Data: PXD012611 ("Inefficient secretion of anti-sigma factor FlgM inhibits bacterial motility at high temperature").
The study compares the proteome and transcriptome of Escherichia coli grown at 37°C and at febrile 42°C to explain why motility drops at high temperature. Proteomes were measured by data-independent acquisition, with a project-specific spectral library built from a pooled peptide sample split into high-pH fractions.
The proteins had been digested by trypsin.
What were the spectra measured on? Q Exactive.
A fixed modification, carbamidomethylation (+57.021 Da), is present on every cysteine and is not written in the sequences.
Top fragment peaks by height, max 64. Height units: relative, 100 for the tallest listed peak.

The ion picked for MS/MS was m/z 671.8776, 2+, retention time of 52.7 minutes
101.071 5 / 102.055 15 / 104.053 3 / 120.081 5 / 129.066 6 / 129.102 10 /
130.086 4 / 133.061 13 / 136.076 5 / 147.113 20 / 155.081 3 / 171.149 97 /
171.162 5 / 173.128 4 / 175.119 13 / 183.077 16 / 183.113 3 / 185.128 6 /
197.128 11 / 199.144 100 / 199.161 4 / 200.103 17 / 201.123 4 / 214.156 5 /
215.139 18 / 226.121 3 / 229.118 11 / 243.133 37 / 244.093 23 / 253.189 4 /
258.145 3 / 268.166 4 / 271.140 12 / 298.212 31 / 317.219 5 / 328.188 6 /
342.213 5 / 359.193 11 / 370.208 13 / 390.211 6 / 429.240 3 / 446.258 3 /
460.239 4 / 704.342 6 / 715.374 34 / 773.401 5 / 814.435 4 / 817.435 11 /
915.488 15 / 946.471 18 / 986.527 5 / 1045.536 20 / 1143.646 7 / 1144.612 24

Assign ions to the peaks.
  199.14 b2
  171.15 a2
  243.13 int(EL)
  298.21 b3
  1144.61 y10
  147.11 y1
  1045.54 y9
  946.47 y8
  215.14 int(EL-CO)
  102.06 imm E
  817.44 y7
  229.12 int(VE)
  129.10 y1-H2O
  328.19 int(VVE)
  704.34 y6
  317.22 y3
  130.09 y1-NH3
  201.12 int(VE-CO)
  446.26 y4
  429.24 y4-NH3

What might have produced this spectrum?
VVVVELEEEGIK
Assignment confidence: 99%
Runners-up: nothing close